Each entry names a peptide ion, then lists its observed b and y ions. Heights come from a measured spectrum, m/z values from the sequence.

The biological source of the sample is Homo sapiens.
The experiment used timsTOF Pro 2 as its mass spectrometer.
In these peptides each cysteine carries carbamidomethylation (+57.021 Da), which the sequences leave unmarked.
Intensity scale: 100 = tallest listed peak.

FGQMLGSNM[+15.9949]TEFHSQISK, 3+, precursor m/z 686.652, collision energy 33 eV
<pre>
> 1481.669 = 56 "y13"
> 1076.537 = 24 "y9"
> 975.489 = 85 "y8"
> 956.422 = 37 "b17^2"
> 955.940 = 83 "y17^2"
> 863.400 = 41 "y15^2"
> 856.364 = 100 "b15^2"
> 797.880 = 46 "y14^2"
> 741.338 = 83 "y13^2"
> 712.827 = 20 "y12^2"
> 699.378 = 39 "y6"
> 562.320 = 37 "y5"
> 488.248 = 94 "y8^2"
> 333.156 = 48 "b3"
> 234.145 = 20 "y2"
</pre>

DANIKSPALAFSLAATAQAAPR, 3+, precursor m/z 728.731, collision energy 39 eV
<pre>
> 1215.637 = 21 "b12"
> 1128.605 = 21 "b11"
> 1056.580 = 42 "y11"
> 981.536 = 22 "b10"
> 969.548 = 100 "y10"
> 910.499 = 24 "b9"
> 856.464 = 76 "y9"
> 797.415 = 30 "b8"
> 786.425 = 27 "b16^2"
> 785.426 = 56 "y8"
> 726.378 = 40 "b7"
> 714.389 = 55 "y7"
> 629.325 = 34 "b6"
> 613.342 = 93 "y6"
> 608.322 = 39 "b12^2"
> 564.806 = 54 "b11^2"
> 542.305 = 53 "y5"
> 542.293 = 49 "b5"
> 491.272 = 42 "b10^2"
> 414.246 = 11 "y4"
> 414.198 = 81 "b4"
> 393.217 = 52 "y8^2"
> 343.209 = 42 "y3"
> 301.114 = 33 "b3"
> 272.172 = 25 "y2"
</pre>

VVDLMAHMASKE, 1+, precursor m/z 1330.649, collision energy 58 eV
<pre>
> 1183.596 = 32 "b11"
> 1055.501 = 62 "b10"
> 1017.486 = 17 "y9"
> 968.469 = 43 "b9"
> 904.402 = 14 "y8"
> 897.432 = 43 "b8"
> 773.361 = 93 "y7"
> 766.392 = 32 "b7"
> 702.324 = 100 "y6"
> 629.333 = 99 "b6"
> 565.265 = 83 "y5"
> 558.296 = 32 "b5"
</pre>

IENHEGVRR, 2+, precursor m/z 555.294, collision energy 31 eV
<pre>
> 935.469 = 12 "b8"
> 867.454 = 26 "y7"
> 753.411 = 62 "y6"
> 680.300 = 51 "b6"
> 623.278 = 45 "b5"
> 616.353 = 12 "y5"
> 494.236 = 100 "b4"
> 487.310 = 65 "y4"
> 357.177 = 14 "b3"
> 331.220 = 12 "y2"
</pre>

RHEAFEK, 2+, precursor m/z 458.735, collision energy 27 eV
<pre>
> 770.358 = 20 "b6"
> 760.362 = 94 "y6"
> 641.315 = 85 "b5"
> 494.261 = 100 "y4"
> 494.247 = 81 "b4"
> 423.224 = 44 "y3"
> 423.210 = 94 "b3"
> 294.167 = 44 "b2"
> 276.155 = 37 "y2"
</pre>

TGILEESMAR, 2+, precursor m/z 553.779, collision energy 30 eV
<pre>
> 1005.503 = 10 "y9"
> 948.482 = 26 "y8"
> 835.398 = 22 "y7"
> 730.362 = 9 "b7"
> 722.314 = 100 "y6"
> 593.271 = 21 "y5"
> 464.229 = 36 "y4"
> 385.245 = 9 "b4"
> 377.197 = 47 "y3"
</pre>

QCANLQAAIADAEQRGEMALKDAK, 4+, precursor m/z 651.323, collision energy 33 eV
<pre>
> 1375.700 = 14 "y12"
> 1227.579 = 20 "b12"
> 944.483 = 59 "y18^2"
> 908.965 = 40 "y17^2"
> 873.446 = 44 "y16^2"
> 857.393 = 12 "b8"
> 816.904 = 63 "y15^2"
> 786.356 = 28 "b7"
> 781.386 = 52 "y14^2"
> 723.872 = 10 "y13^2"
> 623.832 = 45 "y11^2"
> 587.261 = 65 "b5"
> 574.356 = 46 "y5"
> 521.261 = 25 "y14^3"
> 474.177 = 63 "b4"
> 461.272 = 67 "y4"
> 360.134 = 56 "b3"
> 333.177 = 100 "y3"
> 289.096 = 21 "b2"
</pre>

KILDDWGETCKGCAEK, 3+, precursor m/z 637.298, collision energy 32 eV
<pre>
> 1325.561 = 44 "y11"
> 1218.546 = 26 "b10"
> 1139.482 = 24 "y10"
> 1082.460 = 23 "y9"
> 957.468 = 25 "b8"
> 953.418 = 53 "y8"
> 891.395 = 25 "y15^2"
> 852.370 = 13 "y7"
> 834.853 = 36 "y14^2"
> 828.425 = 38 "b7"
> 778.311 = 59 "y13^2"
> 771.404 = 11 "b6"
> 720.798 = 63 "y12^2"
> 702.335 = 23 "b12^2"
> 692.340 = 25 "y6"
> 663.284 = 83 "y11^2"
> 585.324 = 58 "b5"
> 564.245 = 100 "y5"
> 507.223 = 10 "y4"
> 477.213 = 54 "y8^2"
> 470.297 = 41 "b4"
> 426.689 = 42 "y7^2"
> 347.193 = 40 "y3"
</pre>

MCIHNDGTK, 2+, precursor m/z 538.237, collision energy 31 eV
<pre>
> 784.395 = 18 "y7"
> 671.311 = 13 "y6"
> 534.252 = 41 "y5"
> 420.209 = 100 "y4"
> 305.182 = 62 "y3"
> 292.078 = 30 "b2"
</pre>

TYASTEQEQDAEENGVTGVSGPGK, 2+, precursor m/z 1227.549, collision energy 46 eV
<pre>
> 1596.630 = 24 "b14"
> 1544.719 = 10 "y16"
> 1416.660 = 26 "y15"
> 1301.633 = 24 "y14"
> 1230.596 = 27 "y13"
> 1224.501 = 30 "b11"
> 1153.464 = 41 "b10"
> 1101.553 = 49 "y12"
> 1038.438 = 10 "b9"
> 972.511 = 24 "y11"
> 910.379 = 10 "b8"
> 858.468 = 46 "y10"
> 781.336 = 100 "b7"
> 702.378 = 64 "y8"
> 601.330 = 47 "y7"
> 524.235 = 12 "b5"
> 445.241 = 64 "y5"
> 358.208 = 47 "y4"
> 336.155 = 46 "b3"
</pre>

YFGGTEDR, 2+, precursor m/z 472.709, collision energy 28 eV
<pre>
> 781.348 = 25 "y7"
> 634.279 = 100 "y6"
> 577.258 = 6 "y5"
> 520.236 = 6 "y4"
> 425.182 = 1 "b4"
> 419.188 = 6 "y3"
> 368.160 = 6 "b3"
> 311.139 = 3 "b2"
> 290.146 = 14 "y2"
</pre>

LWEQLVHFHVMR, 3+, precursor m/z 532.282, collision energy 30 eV
<pre>
> 1038.567 = 34 "y8"
> 925.482 = 15 "y7"
> 826.414 = 10 "y6"
> 741.377 = 20 "y11^2"
> 689.355 = 86 "y5"
> 670.356 = 30 "b5"
> 648.338 = 85 "y10^2"
> 583.816 = 82 "y9^2"
> 542.287 = 100 "y4"
> 519.787 = 53 "y8^2"
> 463.245 = 38 "y7^2"
> 413.711 = 51 "y6^2"
> 405.228 = 38 "y3"
> 306.159 = 68 "y2"
> 300.171 = 36 "b2"
</pre>

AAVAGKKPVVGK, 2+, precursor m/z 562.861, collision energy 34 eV
<pre>
> 1053.678 = 5 "y11"
> 982.641 = 13 "y10"
> 978.609 = 11 "b11"
> 921.588 = 5 "b10"
> 883.572 = 32 "y9"
> 822.520 = 27 "b9"
> 812.535 = 68 "y8"
> 755.514 = 20 "y7"
> 723.451 = 29 "b8"
> 627.419 = 33 "y6"
> 626.398 = 25 "b7"
> 499.324 = 100 "y5"
> 402.271 = 11 "y4"
> 370.208 = 10 "b5"
> 313.187 = 28 "b4"
> 303.203 = 46 "y3"
</pre>

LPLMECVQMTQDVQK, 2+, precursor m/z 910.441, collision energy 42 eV
<pre>
> 1673.770 = 18 "b14"
> 1609.738 = 11 "y13"
> 1545.711 = 27 "b13"
> 1496.654 = 33 "y12"
> 1446.643 = 16 "b12"
> 1365.614 = 49 "y11"
> 1331.616 = 22 "b11"
> 1236.571 = 66 "y10"
> 1203.557 = 27 "b10"
> 1102.509 = 18 "b9"
> 1076.541 = 33 "y9"
> 977.472 = 73 "y8"
> 971.469 = 31 "b8"
> 849.413 = 67 "y7"
> 843.410 = 54 "b7"
> 744.342 = 22 "b6"
> 718.373 = 82 "y6"
> 617.325 = 51 "y5"
> 584.311 = 77 "b5"
> 489.267 = 100 "y4"
> 455.269 = 83 "b4"
> 374.240 = 55 "y3"
> 324.228 = 72 "b3"
> 275.171 = 49 "y2"
> 211.144 = 17 "b2"
</pre>